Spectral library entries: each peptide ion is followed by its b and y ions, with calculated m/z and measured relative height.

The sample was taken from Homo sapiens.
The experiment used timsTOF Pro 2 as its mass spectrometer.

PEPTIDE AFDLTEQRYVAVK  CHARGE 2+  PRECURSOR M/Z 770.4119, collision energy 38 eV
(219.113 70) (b2)
(246.181 55) (y2)
(317.218 73) (y3)
(334.140 100) (b3)
(548.271 70) (b5)
(805.373 74) (b7)
(863.510 62) (y7)
(992.552 72) (y8)
(1093.600 14) (y9)
(1124.537 64) (b9)
(1223.605 39) (b10)
(1294.643 34) (b11)
(1321.711 34) (y11)
(1393.711 36) (b12)

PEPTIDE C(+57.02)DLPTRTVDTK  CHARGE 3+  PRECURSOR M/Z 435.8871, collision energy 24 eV
(248.160 70) (y2)
(276.065 63) (b2)
(389.149 78) (b3)
(459.256 100) (y8++)
(515.798 62) (y9++)
(529.750 60) (b9++)
(563.304 35) (y5)
(573.312 71) (y10++)
(719.405 24) (y6)
(743.350 32) (b6)
(820.452 21) (y7)
(844.398 53) (b7)
(917.505 63) (y8)
(1058.494 34) (b9)

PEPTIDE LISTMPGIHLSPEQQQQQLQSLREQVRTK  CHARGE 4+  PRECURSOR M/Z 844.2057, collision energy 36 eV
(314.207 51) (b3)
(415.255 44) (b4)
(475.760 100) (b9++)
(546.296 52) (b5)
(807.458 58) (y13++)
(880.954 58) (b16++)
(1009.012 37) (b18++)
(1212.651 61) (y20++)
(1281.181 29) (y21++)

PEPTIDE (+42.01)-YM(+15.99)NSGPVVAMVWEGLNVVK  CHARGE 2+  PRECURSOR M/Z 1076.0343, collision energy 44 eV
(459.293 84) (y4)
(572.377 84) (y5)
(758.441 100) (y7)
(944.520 34) (y8)
(1043.588 44) (y9)
(1245.666 72) (y11)
(1579.692 8) (b14)